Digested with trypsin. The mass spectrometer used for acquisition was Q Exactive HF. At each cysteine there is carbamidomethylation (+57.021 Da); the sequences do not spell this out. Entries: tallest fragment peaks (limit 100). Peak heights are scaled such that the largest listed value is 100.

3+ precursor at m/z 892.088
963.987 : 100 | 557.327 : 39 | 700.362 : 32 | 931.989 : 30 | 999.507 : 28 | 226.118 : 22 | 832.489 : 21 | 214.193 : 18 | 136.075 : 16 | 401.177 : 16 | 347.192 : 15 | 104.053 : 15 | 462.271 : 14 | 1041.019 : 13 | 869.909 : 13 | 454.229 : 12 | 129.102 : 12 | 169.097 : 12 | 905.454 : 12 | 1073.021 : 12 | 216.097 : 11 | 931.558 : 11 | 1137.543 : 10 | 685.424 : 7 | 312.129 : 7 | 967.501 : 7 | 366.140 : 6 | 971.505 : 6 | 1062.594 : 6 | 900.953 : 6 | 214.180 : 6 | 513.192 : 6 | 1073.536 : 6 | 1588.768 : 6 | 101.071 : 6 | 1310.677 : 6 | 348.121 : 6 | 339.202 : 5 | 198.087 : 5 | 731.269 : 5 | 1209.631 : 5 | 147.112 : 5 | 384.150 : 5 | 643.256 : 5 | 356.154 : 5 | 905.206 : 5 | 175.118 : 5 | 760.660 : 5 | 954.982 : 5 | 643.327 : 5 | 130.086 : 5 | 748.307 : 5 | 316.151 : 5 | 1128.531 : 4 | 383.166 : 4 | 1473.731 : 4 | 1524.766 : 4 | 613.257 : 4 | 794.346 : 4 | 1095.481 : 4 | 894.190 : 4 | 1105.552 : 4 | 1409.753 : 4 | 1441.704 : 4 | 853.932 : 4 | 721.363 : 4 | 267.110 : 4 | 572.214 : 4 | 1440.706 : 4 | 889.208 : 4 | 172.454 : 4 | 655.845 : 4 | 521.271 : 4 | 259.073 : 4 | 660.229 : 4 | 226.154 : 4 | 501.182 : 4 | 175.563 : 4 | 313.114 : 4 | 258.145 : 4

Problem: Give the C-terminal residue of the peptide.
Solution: Lysine [K].

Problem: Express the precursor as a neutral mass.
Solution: Result 2673.242 Da; calc: (m/z − 1.00728) × 3.

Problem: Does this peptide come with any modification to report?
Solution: Yes. Modification(s): oxidation on M7 and oxidation on M15.

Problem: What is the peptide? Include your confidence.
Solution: GGTNAEM[+15.9949]APQIDYTM[+15.9949]MVFKPIAEK
Confidence in the match: strong
Also possible: none

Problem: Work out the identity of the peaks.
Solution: 147.112 = y1 | 347.192 = y3 | 557.327 = y5 | 685.424 = y6 | 832.489 = y7 | 931.558 = y8 | 1062.594 = y9 | 1209.631 = y10 | 1310.677 = y11 | 655.845 = y11++ | 1473.731 = y12 | 1588.768 = y13 | 963.987 = y16++ | 999.507 = y17++ | 1073.021 = y18++ | 1137.543 = y19++ | 216.097 = b3 | 401.177 = b5 | 129.102 = y1-H2O | 130.086 = y1-NH3 | 258.145 = y2-H2O | 1409.753 = y12-CH4SO | 1524.766 = y13-CH4SO | 931.989 = y16-CH4SO++ | 954.982 = y16-H2O++ | 967.501 = y17-CH4SO++ | 1041.019 = y18-CH4SO++ | 1128.531 = y19-H2O++ | 198.087 = b3-H2O | 312.129 = b4-H2O | 313.114 = b4-NH3 | 383.166 = b5-H2O | 384.150 = b5-NH3 | 513.192 = b6-NH3 | 613.257 = b7-CH4SO | 660.229 = b7-NH3 | 731.269 = b8-NH3 | 169.097 = int. AP | 226.118 = int. PQ | 226.154 = int. KP | 339.202 = int. PQI | 348.121 = int. AEM[+15.9949] | 454.229 = int. PQID | 101.071 = imm Q | 104.053 = imm M | 136.075 = imm Y

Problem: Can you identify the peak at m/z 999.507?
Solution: Ion: y17++. m/z: 999.507. Corresponds to the last 17 residues (APQIDYTMMVFKPIAEK), charge 2+.

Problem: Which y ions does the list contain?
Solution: y1, y3, y5, y6, y7, y8, y9, y10, y11, y12, y13, y16, y17, y18 and y19.

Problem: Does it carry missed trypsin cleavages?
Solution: No site was missed.